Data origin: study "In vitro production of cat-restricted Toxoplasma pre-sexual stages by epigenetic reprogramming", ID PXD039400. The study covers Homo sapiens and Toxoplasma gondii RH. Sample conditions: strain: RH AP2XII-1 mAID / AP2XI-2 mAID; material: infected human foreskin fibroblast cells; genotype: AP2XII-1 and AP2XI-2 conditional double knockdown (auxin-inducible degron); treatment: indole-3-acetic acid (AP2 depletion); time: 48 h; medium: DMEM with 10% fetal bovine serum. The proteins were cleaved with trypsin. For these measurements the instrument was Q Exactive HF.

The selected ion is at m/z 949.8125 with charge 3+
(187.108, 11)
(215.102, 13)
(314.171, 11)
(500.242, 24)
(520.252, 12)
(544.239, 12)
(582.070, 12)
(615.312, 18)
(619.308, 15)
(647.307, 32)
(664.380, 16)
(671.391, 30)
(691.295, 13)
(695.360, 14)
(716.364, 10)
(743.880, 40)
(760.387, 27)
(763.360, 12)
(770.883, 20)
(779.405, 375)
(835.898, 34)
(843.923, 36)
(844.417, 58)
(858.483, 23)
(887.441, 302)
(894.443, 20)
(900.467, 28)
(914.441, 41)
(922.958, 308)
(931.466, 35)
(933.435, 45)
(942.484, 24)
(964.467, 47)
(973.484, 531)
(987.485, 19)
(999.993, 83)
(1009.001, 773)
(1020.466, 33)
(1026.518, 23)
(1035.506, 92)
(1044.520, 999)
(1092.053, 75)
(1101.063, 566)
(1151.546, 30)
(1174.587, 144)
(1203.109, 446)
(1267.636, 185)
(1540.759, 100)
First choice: DVVEGFLAATASEPATSSATAAEGSVRPR
Conf.: almost certain, 99%
Formula: C120H195N35O45 | Bond coverage: 14 of 28 | Measured neutral mass: 2846.416 Da | Residues whose order the peaks leave open: D1-V2, P14-A15, T16-E23, G24-R29
Fragment annotation:
ion	m/z
a2	187.108
b2	215.102
b3	314.171
b5	500.242
a6	619.308
b6	647.307
y6	671.391
y14++	695.360
b7	760.387
y16-NH3++	770.883
y16++	779.405
y17++	843.923
y17++ M+1	844.417
y18++	887.441
y19-NH3++	914.441
y19++	922.958
y20-H2O++	964.467
y20++	973.484
y21-H2O++	999.993
y21++	1009.001
y22-H2O++	1035.506
y22++	1044.520
y23-H2O++	1092.053
y23++	1101.063
y24++	1174.587
y25++	1203.109
y26++	1267.636
y16-NH3	1540.759